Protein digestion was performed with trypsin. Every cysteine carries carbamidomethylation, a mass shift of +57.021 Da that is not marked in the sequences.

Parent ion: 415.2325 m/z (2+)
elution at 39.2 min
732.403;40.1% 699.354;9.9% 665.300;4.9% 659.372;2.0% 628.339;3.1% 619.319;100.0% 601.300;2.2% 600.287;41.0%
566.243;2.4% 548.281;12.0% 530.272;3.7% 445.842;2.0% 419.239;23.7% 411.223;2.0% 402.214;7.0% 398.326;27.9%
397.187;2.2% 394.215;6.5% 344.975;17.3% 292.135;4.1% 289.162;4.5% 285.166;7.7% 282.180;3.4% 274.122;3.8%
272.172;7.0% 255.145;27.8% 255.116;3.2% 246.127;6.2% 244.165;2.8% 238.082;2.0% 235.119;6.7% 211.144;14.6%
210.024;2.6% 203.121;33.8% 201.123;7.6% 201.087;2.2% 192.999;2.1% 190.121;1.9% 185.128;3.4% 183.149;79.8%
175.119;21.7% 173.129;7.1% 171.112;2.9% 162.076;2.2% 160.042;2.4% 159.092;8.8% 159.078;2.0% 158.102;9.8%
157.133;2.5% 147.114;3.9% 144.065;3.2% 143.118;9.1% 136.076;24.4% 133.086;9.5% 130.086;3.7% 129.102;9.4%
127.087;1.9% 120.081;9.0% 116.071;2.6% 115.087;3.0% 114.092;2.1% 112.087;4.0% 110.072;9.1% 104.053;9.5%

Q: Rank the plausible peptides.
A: {"PIAEFPR": "99%"}

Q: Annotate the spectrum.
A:
619.32 → y5
183.15 → a2
732.40 → y6
255.15 → y2-NH3
419.24 → y3
175.12 → y1
211.14 → b2
548.28 → y4
120.08 → Imm-F
272.17 → y2
402.21 → y3-NH3
112.09 → Imm-R-NH3
530.27 → y4-H2O
185.13 → internal IA
282.18 → b3
157.13 → internal IA-CO
201.09 → internal AE
411.22 → b4

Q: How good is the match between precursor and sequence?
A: Theoretical m/z = 415.2320, thus error = +1.3 ppm.